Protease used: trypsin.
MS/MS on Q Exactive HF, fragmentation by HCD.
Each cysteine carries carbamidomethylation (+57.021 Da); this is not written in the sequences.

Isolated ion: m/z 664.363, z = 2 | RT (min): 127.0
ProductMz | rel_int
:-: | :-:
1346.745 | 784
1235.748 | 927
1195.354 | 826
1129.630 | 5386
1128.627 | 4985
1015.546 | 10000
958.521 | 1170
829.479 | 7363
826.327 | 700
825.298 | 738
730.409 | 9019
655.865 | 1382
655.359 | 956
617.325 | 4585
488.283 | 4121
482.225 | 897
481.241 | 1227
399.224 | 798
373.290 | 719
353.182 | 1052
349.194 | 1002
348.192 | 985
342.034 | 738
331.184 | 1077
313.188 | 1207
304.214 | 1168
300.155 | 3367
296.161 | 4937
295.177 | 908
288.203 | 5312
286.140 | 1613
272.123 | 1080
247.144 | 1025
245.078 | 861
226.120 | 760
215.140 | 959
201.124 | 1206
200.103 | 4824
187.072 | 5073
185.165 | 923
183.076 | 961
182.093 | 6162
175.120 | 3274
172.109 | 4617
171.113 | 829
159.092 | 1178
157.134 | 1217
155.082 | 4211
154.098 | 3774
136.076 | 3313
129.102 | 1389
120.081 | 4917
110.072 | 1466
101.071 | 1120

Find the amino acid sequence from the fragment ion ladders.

A precursor at m/z 664.363 with charge 2+ means a neutral mass of 1326.711 Da.

y series, read from the C-terminus, beginning at water plus a proton (19.018):
y1 175.120: +156.102 = R
y2 288.203: +113.083 = L/I
y4 488.283: +200.080 = a gap that may be A + E (this step gives no order)
y5 617.325: +129.042 = E
y6 730.409: +113.084 = L/I
y7 829.479: +99.070 = V
y8 958.521: +129.042 = E
y9 1015.546: +57.025 = G
y10 1128.627: +113.081 = L/I
Step from the last y ion to MH+: 199.09 = a gap that may be A + Q (this step gives no order)

In the b series, reading runs from the N-terminus and begins at a proton (1.007):
b2 200.103: +199.096 = a gap that may be A + Q (this step gives no order)
b3 313.188: +113.085 = L/I

So far the sequence reads [199.096]LGEVLE[200.080]LR, with masses in place of the unread parts. I and L are not distinguished.

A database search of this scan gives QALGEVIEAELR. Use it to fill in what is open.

QA accounts for the 199.096 gap (calc. 199.096).
AE accounts for the 200.080 gap (calc. 200.080).
Calculated mass 1326.714 Da; observed 1326.711 Da.

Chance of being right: 99%
Explained peaks:
1015.55 → y9
730.41 → y6
829.48 → y7
182.09 → b2-H2O
1129.63 → y10 iso1
288.20 → y2
187.07 → int. GE
1128.63 → y10
296.16 → b3-NH3
200.10 → b2
172.11 → a2
617.33 → y5
488.28 → y4
300.16 → int. LGE
175.12 → y1
286.14 → int. GEV
655.87 → precursor-H2O++ iso1
481.24 → b5-H2O
313.19 → b3
958.52 → y8
101.07 → a1
353.18 → b4-NH3
183.08 → b2-NH3
655.36 → precursor-H2O++
295.18 → b3-H2O
482.23 → b5-NH3
171.11 → int. LG
399.22 → int. LGEV